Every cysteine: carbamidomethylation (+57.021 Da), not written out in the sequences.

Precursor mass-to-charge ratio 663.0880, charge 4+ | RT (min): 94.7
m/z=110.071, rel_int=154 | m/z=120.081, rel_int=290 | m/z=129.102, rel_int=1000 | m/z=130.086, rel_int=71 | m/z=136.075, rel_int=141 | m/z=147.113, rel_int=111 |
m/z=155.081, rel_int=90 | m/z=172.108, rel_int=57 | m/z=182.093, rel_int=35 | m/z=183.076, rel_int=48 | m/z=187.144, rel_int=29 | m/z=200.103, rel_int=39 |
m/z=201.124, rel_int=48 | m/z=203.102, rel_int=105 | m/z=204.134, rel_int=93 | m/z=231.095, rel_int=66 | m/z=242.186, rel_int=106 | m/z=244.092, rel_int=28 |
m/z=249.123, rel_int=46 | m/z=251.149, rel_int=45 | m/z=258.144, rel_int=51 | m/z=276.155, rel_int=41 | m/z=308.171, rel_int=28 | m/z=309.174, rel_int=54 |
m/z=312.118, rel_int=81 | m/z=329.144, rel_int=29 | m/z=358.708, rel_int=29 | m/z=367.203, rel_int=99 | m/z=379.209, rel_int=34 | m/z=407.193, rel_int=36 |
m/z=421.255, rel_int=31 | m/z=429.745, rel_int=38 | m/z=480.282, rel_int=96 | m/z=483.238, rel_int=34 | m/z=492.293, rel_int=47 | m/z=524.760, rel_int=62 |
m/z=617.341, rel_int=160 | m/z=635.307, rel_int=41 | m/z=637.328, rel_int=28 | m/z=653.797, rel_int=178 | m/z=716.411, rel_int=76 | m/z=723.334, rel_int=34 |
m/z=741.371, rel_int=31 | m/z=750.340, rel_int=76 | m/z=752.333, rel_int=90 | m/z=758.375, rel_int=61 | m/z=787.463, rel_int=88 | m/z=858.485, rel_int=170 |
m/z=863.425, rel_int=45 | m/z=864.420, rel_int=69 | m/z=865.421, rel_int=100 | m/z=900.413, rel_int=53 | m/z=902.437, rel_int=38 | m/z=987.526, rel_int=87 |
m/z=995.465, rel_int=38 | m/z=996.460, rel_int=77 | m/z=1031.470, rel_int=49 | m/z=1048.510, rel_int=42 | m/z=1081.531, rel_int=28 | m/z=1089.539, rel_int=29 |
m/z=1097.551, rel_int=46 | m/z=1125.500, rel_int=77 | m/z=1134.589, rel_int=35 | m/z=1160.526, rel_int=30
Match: LKTEGNEQMKLENFEAAVHLYGK
Reliability: 99%
Modified residues: none
Theoretical neutral mass: 2648.3268 Da
Precursor error: -1.5 ppm
Intensity explained: 58%
Cleavages seen: 12 of 22
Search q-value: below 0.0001
From protein: Small glutamine-rich tetratricopeptide repeat-containing protein alpha (Sgta, Q8BJU0)
Residues: 95-117
Residues the ladder does not order: L1-K2, T3-E4, G5-M9, K10-N13
Peak assignments: immonium H = 110.071, immonium F = 120.081, y(1)-H2O = 129.102, y(1)-NH3 = 130.086, immonium Y = 136.075, y(1) = 147.113, y(2) = 204.134, b(2) = 242.186, AVH internal = 308.171, y(5)²⁺ = 309.174, y(6)²⁺ = 358.708, y(3) = 367.203, AAVH internal = 379.209, AVHL internal = 421.255, y(8)²⁺ = 429.745, y(4) = 480.282, y(5) = 617.341, y(6) = 716.411, b(13)²⁺ = 758.375, y(8) = 858.485, y(9) = 987.526, b(9) = 1031.470, y(19)²⁺ = 1089.539, y(10) = 1134.589

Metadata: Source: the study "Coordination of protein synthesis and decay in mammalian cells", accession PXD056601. Origin (species): Mus musculus. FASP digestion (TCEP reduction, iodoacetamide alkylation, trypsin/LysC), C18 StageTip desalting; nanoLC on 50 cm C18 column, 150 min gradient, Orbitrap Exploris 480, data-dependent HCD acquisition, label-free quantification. The protease here was trypsin. Precursors were fragmented using HCD; instrument: Orbitrap Exploris 480.